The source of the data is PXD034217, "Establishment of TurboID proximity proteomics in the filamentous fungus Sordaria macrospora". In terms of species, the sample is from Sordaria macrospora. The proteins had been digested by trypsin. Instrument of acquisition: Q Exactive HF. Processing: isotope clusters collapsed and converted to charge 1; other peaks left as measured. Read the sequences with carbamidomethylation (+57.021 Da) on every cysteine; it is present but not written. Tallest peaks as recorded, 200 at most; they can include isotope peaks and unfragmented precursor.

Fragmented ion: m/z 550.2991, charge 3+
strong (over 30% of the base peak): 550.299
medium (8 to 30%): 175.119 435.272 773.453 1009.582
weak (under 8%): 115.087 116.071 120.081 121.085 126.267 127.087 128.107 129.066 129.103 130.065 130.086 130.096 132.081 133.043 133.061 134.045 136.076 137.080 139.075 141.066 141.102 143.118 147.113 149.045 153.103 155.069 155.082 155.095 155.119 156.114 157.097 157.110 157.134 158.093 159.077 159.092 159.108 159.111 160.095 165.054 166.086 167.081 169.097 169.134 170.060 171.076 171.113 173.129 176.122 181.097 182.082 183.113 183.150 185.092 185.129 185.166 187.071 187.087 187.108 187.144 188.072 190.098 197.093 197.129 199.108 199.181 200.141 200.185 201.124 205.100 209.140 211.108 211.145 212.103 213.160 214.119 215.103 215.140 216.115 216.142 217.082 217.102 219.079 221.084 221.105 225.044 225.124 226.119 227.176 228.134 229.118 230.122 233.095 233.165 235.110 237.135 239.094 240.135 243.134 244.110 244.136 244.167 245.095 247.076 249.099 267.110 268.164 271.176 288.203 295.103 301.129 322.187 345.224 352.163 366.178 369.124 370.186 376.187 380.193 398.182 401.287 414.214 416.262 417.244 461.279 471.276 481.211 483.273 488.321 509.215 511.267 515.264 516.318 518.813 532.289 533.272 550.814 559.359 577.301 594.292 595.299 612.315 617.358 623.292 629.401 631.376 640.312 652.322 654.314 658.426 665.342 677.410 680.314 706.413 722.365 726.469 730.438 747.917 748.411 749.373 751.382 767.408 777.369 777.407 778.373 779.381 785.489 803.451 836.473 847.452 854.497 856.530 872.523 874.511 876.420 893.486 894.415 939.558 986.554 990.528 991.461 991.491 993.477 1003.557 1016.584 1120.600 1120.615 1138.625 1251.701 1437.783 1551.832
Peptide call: PGGWIEHVDVASIIR (secure, 99%)
Molecular formula: C75H117N21O21 | Calculated monoisotopic mass: 1647.8733 Da | Error: +1.3 ppm | Share of listed intensity explained: 73% | From protein: Methyltransferase (SMACR_01942, A0A8S8ZGM6) | Location: 252-266 | Taxon: Sordaria macrospora | Precursor neutral mass: 1647.875 Da
What each peak is:
a2	127.087
int(AS-18)	141.066
int(VA-28)	143.118
b2	155.082
y1-18	157.110
y1-17	158.093
int(AS)	159.077
immonium W	159.092
immonium W isotope	160.095
int(VA)	171.113
int(SI-28)	173.129
y1	175.119
y1 isotope	176.122
int(SI-18)	183.113
int(VD-28)	187.108
int(II-28)	199.181
int(II-28) isotope	200.185
int(SI)	201.124
int(HV-28)	209.140
b3	212.103
int(VD)	215.103
int(IE-28)	215.140
int(GW-28)	216.115
int(IE-28) isotope	216.142
int(IE-18)	225.124
int(II)	227.176
int(HV)	237.135
int(IE)	243.134
int(GW)	244.110
int(IE) isotope	244.136
int(EH-18)	249.099
int(EH)	267.110
y2-17	271.176
y2	288.203
int(GGW)	301.129
int(HVD)	352.163
int(EHV)	366.178
a4	370.186
int(IEH)	380.193
b4	398.182
y3	401.287
int(GGWI)	414.214
a5	483.273
y4	488.321
b5	511.267
precursor^3+	550.299
y5	559.359
a6	612.315
y11-18^2+	617.358
b6	640.312
y6	658.426
a7	749.373
y14-18^2+	767.408
y7	773.453
b7	777.369
b7 isotope	778.373
y8	872.523
b9	991.461
y9	1009.582
y10-18	1120.615
y10	1138.625
y11	1251.701
y12	1437.783
y14	1551.832